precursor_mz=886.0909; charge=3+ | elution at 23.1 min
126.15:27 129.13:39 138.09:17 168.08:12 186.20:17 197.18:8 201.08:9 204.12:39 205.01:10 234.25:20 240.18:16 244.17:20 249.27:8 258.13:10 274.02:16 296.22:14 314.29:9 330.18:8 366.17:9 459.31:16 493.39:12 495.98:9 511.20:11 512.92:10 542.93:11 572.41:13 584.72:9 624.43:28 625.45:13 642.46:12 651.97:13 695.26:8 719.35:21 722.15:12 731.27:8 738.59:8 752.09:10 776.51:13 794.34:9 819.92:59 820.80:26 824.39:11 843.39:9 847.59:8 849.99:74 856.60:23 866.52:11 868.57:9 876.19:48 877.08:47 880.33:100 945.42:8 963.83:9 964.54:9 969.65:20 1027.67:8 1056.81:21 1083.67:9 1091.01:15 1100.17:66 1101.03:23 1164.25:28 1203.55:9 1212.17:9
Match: EAEKSGEATDGARPQALPEPMQESK [secure]
Modified residues: none
Molecular formula: C109H178N32O43S
Monoisotopic mass: 2655.2446 Da
Precursor error: +2.4 ppm
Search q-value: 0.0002
Protein's organism: Homo sapiens
What each peak is: 880.33 prec-H2O^3+, 1100.17 y21^2+, 819.92 y15^2+, 129.13 y1-H2O, 1164.25 y22^2+, 856.60 b17^2+, 1056.81 y20^2+, 719.35 y6, 234.25 y2, 969.65 b19^2+, 776.51 y22^3+, 651.97 b13^2+, 843.39 y24^3+, 201.08 b2, 1083.67 b21^2+, 1212.17 b23^2+, 366.17 b7^2+, 963.83 y18^2+, 731.27 b7, 847.59 b17-H2O^2+, 330.18 b3, 945.42 y8

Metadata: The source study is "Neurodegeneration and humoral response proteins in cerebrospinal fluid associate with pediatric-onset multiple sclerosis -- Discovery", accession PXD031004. The sample is from Homo sapiens. Conditions of this sample: material: cerebrospinal fluid; time: first demyelinating attack. The protein sample was treated with trypsin for digestion. For these measurements the instrument was Orbitrap Fusion. Fragment m/z values are accurate only to about 0.5.